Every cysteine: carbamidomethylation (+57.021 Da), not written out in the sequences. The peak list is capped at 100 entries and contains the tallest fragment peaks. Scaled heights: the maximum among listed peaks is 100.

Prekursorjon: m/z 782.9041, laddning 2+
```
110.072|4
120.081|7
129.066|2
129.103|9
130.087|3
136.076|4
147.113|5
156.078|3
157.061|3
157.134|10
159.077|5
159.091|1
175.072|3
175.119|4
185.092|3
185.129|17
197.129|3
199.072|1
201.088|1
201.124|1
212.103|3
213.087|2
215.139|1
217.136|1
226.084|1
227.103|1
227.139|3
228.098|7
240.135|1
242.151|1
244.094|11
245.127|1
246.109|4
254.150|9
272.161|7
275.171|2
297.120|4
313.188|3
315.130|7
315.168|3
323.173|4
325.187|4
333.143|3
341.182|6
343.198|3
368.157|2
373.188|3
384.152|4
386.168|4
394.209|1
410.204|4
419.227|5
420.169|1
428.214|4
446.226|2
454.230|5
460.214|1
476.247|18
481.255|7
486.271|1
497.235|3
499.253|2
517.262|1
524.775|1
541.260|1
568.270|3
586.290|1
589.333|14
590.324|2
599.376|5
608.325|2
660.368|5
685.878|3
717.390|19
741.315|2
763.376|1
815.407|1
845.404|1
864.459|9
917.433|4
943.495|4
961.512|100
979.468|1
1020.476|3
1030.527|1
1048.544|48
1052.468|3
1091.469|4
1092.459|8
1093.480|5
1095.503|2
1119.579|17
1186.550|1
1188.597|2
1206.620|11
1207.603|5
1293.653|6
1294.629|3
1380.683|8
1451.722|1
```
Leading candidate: LASSSASPFGALGGSGAK (very high, 99%)
Modifications: none
Monoisotopic mass: 1563.7893 Da
Precursor error: +2.8 ppm
Backbone bonds with an ion: 15 of 17
Source protein: RanBD1 domain-containing protein (BJF96_g2475, A0A2J8CBI4)
Protein positions: 177-194
Taxon: Verticillium dahliae
Assignments: imm F = 120.081, int(GA) = 129.066, y1-H2O+ = 129.103, y1-NH3+ = 130.087, y1+ = 147.113, int(SS-H2O) = 157.061, a2+ = 157.134, int(AS) = 159.077, int(SS) = 175.072, int(SP) = 185.092, b2+ = 185.129, y2-NH3+ = 201.124, int(PF-CO) = 217.136, int(ASS-H2O) = 228.098, int(GAL) = 242.151, int(PF) = 245.127, int(ASS) = 246.109, b3-H2O+ = 254.150, b3+ = 272.161, y3+ = 275.171, int(LGGS) = 315.168, int(ASSS) = 333.143, b4-H2O+ = 341.182, int(PFGA) = 373.188, y5+ = 419.227, b5-H2O+ = 428.214, b5+ = 446.226, y6+ = 476.247, y11++ = 481.255, int(PFGAL) = 486.271, b6-H2O+ = 499.253, b6+ = 517.262, y12++ = 524.775, b7-H2O+ = 586.290, y7+ = 589.333, y8+ = 660.368, y9+ = 717.390, y10+ = 864.459, y11-H2O+ = 943.495, y11+ = 961.512, y12-H2O+ = 1030.527, y12+ = 1048.544, y13+ = 1119.579, y14-H2O+ = 1188.597, y14+ = 1206.620, y15+ = 1293.653, y16+ = 1380.683, y17+ = 1451.722

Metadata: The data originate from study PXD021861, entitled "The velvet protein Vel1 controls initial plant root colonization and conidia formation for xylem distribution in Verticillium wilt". The specimen is from Verticillium dahliae JR2. Mycelium grown 72 h in potato dextrose medium; lysate GFP-Trap pull-down, glycine elution, chloroform-methanol precipitation, RapiGest, trypsin digestion, StageTip cleanup; nanoLC on PepMap C18 50 cm column, Q Exactive HF, HCD, label-free quantification. Recorded for this sample: strain: JR2; material: mycelium; medium: potato dextrose medium; time: 72 h growth; extract: GFP-Trap affinity pull-down. For digestion, trypsin was used. MS instrument: Q Exactive HF. Where isotope peaks gave a fragment's charge, it was converted to its singly charged m/z.